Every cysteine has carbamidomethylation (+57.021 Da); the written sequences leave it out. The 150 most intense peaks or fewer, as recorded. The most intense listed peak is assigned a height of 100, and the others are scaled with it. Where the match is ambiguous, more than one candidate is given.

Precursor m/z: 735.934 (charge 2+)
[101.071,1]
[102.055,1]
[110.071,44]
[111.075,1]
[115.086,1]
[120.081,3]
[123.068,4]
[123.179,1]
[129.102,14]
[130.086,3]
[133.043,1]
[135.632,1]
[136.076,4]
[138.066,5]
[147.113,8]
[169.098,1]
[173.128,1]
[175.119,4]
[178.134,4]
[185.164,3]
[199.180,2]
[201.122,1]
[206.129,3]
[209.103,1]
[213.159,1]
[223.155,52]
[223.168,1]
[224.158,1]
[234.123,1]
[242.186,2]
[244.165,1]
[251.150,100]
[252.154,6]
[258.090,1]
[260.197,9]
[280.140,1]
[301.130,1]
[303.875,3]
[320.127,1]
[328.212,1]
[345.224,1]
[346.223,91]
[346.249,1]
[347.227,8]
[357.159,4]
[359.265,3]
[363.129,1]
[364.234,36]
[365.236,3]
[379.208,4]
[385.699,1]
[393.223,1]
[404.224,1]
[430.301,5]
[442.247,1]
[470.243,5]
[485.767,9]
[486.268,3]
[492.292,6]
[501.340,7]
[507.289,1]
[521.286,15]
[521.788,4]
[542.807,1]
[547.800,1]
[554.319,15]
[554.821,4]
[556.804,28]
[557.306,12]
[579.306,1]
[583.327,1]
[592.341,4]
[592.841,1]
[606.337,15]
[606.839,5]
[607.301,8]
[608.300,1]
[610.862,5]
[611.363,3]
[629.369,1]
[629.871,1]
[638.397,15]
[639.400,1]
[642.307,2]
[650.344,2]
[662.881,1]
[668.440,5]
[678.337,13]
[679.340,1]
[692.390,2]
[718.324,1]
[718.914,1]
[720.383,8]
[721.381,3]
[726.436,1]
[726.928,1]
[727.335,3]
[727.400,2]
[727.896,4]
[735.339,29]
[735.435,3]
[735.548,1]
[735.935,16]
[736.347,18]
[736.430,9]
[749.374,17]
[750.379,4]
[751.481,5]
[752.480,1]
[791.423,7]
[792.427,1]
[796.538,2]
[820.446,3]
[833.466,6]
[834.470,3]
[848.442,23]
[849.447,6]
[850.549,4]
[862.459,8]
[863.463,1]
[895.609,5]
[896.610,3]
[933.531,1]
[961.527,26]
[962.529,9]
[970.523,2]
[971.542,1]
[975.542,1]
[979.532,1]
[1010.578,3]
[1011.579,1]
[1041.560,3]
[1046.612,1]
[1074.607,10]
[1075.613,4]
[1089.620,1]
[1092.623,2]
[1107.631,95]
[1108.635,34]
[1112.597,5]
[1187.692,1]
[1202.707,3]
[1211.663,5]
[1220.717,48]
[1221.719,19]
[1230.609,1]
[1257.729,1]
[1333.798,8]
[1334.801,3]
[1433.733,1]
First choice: HLLPCVIHAAVLK
ID confidence: almost certain
Calculated mass: 1469.8541 Da
From protein: Rab3 GTPase-activating protein catalytic subunit (RAB3GAP1, Q15042)
Position in protein: 779-791
Interpreted peaks:
147.113,y1
260.197,y2
359.265,y3
430.301,y4
501.340,y5
638.397,y6
751.481,y7
850.549,y8
1010.578,y9
1107.631,y10
554.319,y10^2
1220.717,y11
610.862,y11^2
1333.798,y12
251.150,b2
364.234,b3
720.383,b6
833.466,b7
970.523,b8
485.767,b8^2
1041.560,b9
521.286,b9^2
1112.597,b10
556.804,b10^2
1211.663,b11
606.337,b11^2
662.881,b12^2
129.102,y1-18
130.086,y1-17
242.186,y2-18
346.223,b3-18
547.800,b10-18^2
223.155,a2
692.390,a6
726.928,prec-18^2
735.935,prec^2
185.164,int VI-28
209.103,int HA
213.159,int VI
258.090,int PC
280.140,int HAA
357.159,int PCV
379.208,int HAAV
393.223,int IHAA
470.243,int LPCV
607.301,int PCVIH
678.337,int PCVIHA
110.071,imm(H)
133.043,imm(C(cam))
111.075,imm(H) 13C
224.158,a2 13C
252.154,b2 13C
347.227,b3-18 13C
365.236,b3 13C
486.268,b8^2 13C
521.788,b9^2 13C
554.821,y10^2 13C
557.306,b10^2 13C
606.839,b11^2 13C
608.300,int PCVIH 13C
611.363,y11^2 13C
639.400,y6 13C
679.340,int PCVIHA 13C
721.381,b6 13C
736.430,prec^2 13C
752.480,y7 13C
834.470,b7 13C
1011.579,y9 13C
1108.635,y10 13C
1221.719,y11 13C
1334.801,y12 13C

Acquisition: Material from Homo sapiens was analysed. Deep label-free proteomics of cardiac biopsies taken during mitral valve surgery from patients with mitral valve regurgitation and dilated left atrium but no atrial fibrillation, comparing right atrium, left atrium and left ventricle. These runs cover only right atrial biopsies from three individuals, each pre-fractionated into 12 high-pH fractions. Recorded for this sample: material: right atrium biopsy; clinical group: mitral valve regurgitation; fraction: 6. Peptides were generated by digestion with trypsin. These are HCD spectra acquired on Q Exactive.